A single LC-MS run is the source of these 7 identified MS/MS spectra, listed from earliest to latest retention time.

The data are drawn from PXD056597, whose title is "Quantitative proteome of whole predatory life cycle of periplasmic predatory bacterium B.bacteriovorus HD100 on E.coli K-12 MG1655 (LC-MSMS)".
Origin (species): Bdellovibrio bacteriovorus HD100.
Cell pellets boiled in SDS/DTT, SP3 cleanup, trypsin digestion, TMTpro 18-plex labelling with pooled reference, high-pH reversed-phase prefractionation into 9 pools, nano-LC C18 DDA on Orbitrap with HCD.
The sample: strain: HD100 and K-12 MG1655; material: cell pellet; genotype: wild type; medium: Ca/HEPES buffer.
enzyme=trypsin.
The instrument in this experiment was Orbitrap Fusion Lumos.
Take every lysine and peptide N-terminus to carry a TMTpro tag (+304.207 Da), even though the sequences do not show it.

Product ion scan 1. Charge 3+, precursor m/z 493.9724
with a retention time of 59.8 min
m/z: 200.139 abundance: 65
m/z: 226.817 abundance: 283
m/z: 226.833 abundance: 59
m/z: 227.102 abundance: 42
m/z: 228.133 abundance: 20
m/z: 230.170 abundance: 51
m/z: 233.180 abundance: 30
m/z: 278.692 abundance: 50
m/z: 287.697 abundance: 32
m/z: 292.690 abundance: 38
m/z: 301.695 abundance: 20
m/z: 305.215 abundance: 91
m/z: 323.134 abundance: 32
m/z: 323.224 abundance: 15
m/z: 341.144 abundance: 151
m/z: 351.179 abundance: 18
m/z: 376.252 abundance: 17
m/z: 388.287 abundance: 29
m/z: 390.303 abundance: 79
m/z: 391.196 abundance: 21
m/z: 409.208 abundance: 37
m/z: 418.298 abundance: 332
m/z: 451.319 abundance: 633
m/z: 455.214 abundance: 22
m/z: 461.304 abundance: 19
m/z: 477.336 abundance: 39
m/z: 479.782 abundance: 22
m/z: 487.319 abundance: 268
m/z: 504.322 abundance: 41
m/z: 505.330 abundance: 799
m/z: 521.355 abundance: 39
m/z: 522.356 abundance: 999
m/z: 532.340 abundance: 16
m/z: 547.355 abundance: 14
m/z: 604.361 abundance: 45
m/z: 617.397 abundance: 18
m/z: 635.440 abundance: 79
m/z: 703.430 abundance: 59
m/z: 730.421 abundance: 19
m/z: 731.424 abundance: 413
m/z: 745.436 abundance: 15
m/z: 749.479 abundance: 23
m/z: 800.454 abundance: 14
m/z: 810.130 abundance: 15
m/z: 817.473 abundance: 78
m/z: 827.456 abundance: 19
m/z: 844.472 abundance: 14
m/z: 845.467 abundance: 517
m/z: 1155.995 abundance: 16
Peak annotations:
m/z 200.139: int(NI-CO)
m/z 227.102: int(PE)
m/z 228.133: int(NI)
m/z 305.215: cleaved tag
m/z 323.134: int(PEN-H2O)
m/z 341.144: int(PEN)
m/z 390.303: a1
m/z 418.298: b1
m/z 451.319: y1
m/z 477.336: a2
m/z 479.782: y6-NH3^2+
m/z 487.319: b2-H2O
m/z 505.330: b2
m/z 522.356: y2
m/z 635.440: y3
m/z 703.430: a4
m/z 731.424: b4
m/z 749.479: y4
m/z 817.473: a5
m/z 827.456: b5-H2O
m/z 845.467: b5
Ranked matches:
#1 LSPENIAK - 0.90
#2 LSPENLAK - 0.10

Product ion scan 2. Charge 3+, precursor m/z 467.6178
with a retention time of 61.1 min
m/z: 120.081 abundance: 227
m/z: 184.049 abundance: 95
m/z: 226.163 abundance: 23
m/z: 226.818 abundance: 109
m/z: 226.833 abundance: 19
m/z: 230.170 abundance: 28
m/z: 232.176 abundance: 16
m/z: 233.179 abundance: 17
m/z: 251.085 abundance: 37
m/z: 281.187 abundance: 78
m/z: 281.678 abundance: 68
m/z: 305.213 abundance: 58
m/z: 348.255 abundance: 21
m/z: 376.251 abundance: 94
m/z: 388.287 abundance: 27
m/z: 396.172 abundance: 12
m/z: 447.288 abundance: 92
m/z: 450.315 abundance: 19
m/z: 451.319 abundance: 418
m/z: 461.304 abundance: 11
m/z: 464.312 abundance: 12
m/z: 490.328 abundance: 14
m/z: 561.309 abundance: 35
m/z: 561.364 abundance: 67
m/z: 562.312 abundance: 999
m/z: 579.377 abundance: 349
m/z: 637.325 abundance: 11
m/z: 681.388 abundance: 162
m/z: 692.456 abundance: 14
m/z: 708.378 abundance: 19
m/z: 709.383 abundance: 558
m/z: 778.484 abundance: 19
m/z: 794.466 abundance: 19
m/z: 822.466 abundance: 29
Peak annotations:
m/z 120.081: immonium F
m/z 226.163: y1^2+
m/z 281.678: y2-NH3^2+
m/z 305.213: cleaved tag
m/z 348.255: a1
m/z 376.251: b1
m/z 447.288: b2
m/z 451.319: y1
m/z 561.364: y2-H2O
m/z 562.312: b3
m/z 579.377: y2
m/z 681.388: a4
m/z 692.456: y3
m/z 709.383: b4
m/z 822.466: b5
Ranked matches:
#1 AADFIQK - 0.99

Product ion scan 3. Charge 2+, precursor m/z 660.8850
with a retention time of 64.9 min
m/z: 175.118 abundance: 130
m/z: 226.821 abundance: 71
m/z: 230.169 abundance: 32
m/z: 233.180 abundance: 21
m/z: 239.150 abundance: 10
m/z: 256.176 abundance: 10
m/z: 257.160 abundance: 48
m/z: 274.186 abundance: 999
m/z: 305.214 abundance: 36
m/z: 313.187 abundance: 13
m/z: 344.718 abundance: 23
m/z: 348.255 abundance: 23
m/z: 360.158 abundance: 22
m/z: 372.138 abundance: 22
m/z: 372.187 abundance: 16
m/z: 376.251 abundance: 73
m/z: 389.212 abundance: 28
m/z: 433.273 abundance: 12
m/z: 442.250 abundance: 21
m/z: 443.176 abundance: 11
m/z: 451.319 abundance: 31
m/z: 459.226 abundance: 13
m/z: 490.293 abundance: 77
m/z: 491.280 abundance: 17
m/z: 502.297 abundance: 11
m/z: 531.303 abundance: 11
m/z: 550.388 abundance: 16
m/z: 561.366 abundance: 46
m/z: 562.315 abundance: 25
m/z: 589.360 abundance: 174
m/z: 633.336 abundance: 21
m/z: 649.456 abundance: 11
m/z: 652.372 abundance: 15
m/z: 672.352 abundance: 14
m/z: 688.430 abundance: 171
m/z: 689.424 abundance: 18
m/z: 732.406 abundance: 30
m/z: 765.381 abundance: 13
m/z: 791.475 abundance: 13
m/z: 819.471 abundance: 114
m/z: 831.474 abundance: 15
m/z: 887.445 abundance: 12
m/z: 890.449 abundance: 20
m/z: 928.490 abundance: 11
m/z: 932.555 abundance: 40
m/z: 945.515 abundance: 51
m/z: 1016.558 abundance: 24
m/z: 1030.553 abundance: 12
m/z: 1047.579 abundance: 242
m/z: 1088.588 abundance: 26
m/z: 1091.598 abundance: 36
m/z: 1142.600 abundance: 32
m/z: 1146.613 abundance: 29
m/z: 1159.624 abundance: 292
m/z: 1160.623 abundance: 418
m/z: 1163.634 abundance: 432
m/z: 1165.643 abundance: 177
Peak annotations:
m/z 175.118: y1
m/z 256.176: y2-H2O
m/z 257.160: y2-NH3
m/z 274.186: y2
m/z 305.214: cleaved tag
m/z 313.187: int(NVV)
m/z 348.255: a1
m/z 360.158: int(MID)
m/z 372.187: y3-NH3
m/z 376.251: b1
m/z 389.212: y3
m/z 459.226: int(VMID)
m/z 490.293: b2
m/z 502.297: y4
m/z 561.366: a3
m/z 589.360: b3
m/z 633.336: y5
m/z 652.372: parent-NH3^2+
m/z 688.430: b4
m/z 732.406: y6
m/z 791.475: a5
m/z 819.471: b5
m/z 831.474: y7
m/z 928.490: y8-NH3
m/z 932.555: b6
m/z 945.515: y8
m/z 1030.553: b7-NH3
m/z 1047.579: b7
Ranked matches:
#1 ANVVMIDVR - 0.99

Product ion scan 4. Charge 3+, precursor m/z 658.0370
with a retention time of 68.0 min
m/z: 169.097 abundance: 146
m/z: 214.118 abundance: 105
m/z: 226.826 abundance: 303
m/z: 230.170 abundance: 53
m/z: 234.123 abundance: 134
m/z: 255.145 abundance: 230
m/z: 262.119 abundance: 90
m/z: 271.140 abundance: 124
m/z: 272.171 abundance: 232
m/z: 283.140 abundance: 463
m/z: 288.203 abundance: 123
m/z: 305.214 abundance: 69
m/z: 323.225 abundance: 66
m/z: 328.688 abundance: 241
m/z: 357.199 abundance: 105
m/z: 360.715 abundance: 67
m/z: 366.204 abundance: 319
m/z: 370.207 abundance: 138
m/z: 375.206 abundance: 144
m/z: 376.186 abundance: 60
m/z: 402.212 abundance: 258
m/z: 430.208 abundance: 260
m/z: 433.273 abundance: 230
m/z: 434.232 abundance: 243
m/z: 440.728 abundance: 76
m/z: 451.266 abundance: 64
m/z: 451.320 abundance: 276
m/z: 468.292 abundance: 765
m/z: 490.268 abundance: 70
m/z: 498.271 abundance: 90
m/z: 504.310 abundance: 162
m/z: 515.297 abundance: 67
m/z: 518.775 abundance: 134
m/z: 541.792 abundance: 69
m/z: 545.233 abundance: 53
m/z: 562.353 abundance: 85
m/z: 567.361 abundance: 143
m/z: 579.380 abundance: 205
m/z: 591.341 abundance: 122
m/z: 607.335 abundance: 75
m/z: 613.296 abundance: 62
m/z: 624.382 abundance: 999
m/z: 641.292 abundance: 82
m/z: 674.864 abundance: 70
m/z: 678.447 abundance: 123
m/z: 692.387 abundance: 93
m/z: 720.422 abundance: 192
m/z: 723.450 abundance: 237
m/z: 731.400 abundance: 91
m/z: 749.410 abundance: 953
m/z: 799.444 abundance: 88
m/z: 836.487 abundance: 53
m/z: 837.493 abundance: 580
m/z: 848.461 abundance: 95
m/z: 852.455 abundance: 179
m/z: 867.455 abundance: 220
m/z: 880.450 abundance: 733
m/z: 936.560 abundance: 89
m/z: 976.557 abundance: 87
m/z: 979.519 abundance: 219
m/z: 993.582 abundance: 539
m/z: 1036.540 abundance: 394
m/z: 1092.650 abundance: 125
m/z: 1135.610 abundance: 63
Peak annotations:
m/z 214.118: int(VN)
m/z 255.145: y2-NH3
m/z 271.140: int(GVN)
m/z 272.171: y2
m/z 305.214: cleaved tag
m/z 370.207: int(VGVN)
m/z 433.273: b1
m/z 451.266: y4-NH3
m/z 468.292: y4
m/z 490.268: y15^3+
m/z 504.310: b2
m/z 567.361: y5
m/z 591.341: b3
m/z 624.382: y6
m/z 692.387: b4
m/z 723.450: y7
m/z 731.400: b5-H2O
m/z 749.410: b5
m/z 837.493: y8
m/z 852.455: a6
m/z 880.450: b6
m/z 936.560: y9
m/z 976.557: y10-NH3
m/z 979.519: b7
m/z 993.582: y10
m/z 1036.540: b8
m/z 1092.650: y11
m/z 1135.610: b9
Ranked matches:
#1 QASTGMVGVNVGVPVPR - 0.99

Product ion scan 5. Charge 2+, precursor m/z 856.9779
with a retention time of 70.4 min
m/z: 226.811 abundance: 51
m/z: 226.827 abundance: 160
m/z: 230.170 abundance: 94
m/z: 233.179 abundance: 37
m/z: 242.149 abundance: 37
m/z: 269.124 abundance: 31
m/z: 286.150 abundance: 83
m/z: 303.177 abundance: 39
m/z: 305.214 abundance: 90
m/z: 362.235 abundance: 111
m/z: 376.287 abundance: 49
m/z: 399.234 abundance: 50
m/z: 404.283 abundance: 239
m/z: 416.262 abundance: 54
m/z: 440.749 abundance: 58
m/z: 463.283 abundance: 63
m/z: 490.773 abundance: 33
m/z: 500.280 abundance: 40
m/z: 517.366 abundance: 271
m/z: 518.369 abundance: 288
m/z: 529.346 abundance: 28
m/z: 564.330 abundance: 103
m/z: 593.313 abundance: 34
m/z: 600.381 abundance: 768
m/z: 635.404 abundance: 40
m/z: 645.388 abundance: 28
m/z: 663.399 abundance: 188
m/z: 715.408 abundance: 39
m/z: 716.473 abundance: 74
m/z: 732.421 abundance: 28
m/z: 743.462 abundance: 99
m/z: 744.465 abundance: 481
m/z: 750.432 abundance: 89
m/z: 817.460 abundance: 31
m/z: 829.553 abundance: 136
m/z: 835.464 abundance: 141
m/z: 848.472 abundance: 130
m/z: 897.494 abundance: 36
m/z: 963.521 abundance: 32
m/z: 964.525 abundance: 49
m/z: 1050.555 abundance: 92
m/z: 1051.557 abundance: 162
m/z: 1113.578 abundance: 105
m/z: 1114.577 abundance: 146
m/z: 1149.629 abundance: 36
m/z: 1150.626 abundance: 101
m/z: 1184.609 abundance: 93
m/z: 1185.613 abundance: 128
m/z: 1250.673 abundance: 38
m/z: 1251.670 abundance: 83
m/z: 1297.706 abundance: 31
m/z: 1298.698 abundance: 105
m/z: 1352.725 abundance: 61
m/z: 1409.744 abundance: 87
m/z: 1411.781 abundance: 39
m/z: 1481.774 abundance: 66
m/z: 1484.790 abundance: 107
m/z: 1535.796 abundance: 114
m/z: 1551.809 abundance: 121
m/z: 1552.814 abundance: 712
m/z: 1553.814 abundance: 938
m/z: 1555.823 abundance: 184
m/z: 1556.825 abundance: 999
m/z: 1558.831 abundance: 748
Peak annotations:
m/z 286.150: y2-NH3
m/z 303.177: y2
m/z 305.214: cleaved tag
m/z 362.235: b1
m/z 399.234: y3-NH3
m/z 416.262: y3
m/z 463.283: b2
m/z 529.346: y4
m/z 564.330: b3
m/z 600.381: y5
m/z 635.404: a4
m/z 645.388: b4-H2O
m/z 663.399: b4
m/z 715.408: y6
m/z 732.421: b5-H2O
m/z 750.432: b5
m/z 848.472: parent-NH3^2+
m/z 897.494: b6
m/z 963.521: y8
m/z 1050.555: y9
m/z 1113.578: b8
m/z 1149.629: y10
m/z 1184.609: b9
m/z 1185.613: b9 isotope
m/z 1250.673: y11
m/z 1297.706: b10
Ranked matches:
#1 GTTVSFTDAIIQR - 0.99

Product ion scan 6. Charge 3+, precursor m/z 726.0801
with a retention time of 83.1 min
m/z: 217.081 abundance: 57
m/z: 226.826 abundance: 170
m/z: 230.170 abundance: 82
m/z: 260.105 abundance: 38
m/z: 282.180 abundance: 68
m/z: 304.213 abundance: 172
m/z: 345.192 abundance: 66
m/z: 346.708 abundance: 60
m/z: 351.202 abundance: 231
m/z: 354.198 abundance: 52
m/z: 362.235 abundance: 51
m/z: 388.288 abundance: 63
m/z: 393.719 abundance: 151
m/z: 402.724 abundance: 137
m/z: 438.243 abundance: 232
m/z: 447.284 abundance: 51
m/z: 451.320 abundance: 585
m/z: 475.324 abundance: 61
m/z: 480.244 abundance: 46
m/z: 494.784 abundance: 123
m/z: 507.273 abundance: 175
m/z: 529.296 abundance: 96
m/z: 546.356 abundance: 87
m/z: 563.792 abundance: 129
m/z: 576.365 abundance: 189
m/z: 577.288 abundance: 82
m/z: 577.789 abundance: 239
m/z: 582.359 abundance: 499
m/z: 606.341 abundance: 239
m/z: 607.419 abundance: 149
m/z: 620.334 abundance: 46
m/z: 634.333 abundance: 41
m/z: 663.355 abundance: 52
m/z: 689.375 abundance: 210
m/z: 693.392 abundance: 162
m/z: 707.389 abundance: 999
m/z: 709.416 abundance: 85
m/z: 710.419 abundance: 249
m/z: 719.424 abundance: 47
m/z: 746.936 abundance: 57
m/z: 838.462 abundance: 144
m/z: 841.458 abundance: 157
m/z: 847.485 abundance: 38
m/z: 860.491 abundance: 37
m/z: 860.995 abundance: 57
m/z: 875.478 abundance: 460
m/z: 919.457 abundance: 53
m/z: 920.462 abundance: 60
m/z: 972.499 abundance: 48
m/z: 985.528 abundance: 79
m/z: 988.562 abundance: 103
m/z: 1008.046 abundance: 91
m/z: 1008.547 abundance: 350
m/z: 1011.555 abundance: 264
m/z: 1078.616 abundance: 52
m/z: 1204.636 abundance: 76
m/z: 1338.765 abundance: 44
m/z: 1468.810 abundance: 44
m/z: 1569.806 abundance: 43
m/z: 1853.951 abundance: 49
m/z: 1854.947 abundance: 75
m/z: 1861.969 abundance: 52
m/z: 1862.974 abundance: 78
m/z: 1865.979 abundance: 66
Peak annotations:
m/z 304.213: y2^2+
m/z 362.235: b1
m/z 475.324: b2
m/z 546.356: b3
m/z 607.419: y2
m/z 709.416: b4
m/z 838.462: b5
m/z 985.528: b6
m/z 1078.616: y6
m/z 1338.765: y8
m/z 1569.806: b11
Ranked matches:
#1 GLAYEFIEQVDKR - 0.90
Probably mixed in: SDVTPALSEMMQMK (3+), giving y1 451.320, b2 507.273, y2 582.359, b3 606.341, b4 707.389, y3 710.419, y4 841.458, b6 875.478, y5 972.499, b7 988.562, b9 1204.636

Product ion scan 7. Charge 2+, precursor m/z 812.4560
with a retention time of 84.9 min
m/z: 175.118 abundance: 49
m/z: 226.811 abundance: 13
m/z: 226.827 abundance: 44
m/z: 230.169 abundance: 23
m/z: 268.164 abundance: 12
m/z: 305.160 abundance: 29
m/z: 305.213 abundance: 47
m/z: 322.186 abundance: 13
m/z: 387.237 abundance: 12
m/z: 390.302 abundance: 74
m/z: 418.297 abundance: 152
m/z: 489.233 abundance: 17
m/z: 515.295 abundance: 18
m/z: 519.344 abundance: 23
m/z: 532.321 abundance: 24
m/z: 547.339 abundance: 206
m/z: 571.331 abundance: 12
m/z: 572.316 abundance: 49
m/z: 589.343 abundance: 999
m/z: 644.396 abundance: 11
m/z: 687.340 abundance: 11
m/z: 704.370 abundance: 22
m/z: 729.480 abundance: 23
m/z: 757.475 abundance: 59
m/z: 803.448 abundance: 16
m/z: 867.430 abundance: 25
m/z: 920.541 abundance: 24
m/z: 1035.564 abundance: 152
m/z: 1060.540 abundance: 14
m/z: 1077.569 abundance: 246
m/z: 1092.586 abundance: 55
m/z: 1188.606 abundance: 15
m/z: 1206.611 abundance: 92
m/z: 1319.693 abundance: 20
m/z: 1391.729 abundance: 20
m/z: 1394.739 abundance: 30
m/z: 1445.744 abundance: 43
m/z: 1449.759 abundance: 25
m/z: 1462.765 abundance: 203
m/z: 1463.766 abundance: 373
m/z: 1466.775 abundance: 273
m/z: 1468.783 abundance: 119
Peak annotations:
m/z 175.118: y1
m/z 268.164: int(GPL)
m/z 305.160: y2-NH3
m/z 305.213: cleaved tag
m/z 322.186: y2
m/z 390.302: a1
m/z 418.297: b1
m/z 489.233: int(PLYD)
m/z 515.295: y4-NH3
m/z 519.344: a2
m/z 532.321: y4
m/z 547.339: b2
m/z 572.316: y5-NH3
m/z 589.343: y5
m/z 644.396: b3
m/z 687.340: y6-NH3
m/z 704.370: y6
m/z 729.480: a4
m/z 757.475: b4
m/z 803.448: parent-H2O^2+
m/z 867.430: y7
m/z 920.541: b5
m/z 1035.564: b6
m/z 1060.540: y9-NH3
m/z 1077.569: y9
m/z 1092.586: b7
m/z 1188.606: y10-H2O
m/z 1206.611: y10
Ranked matches:
#1 IEPLYDGPLFR - 0.99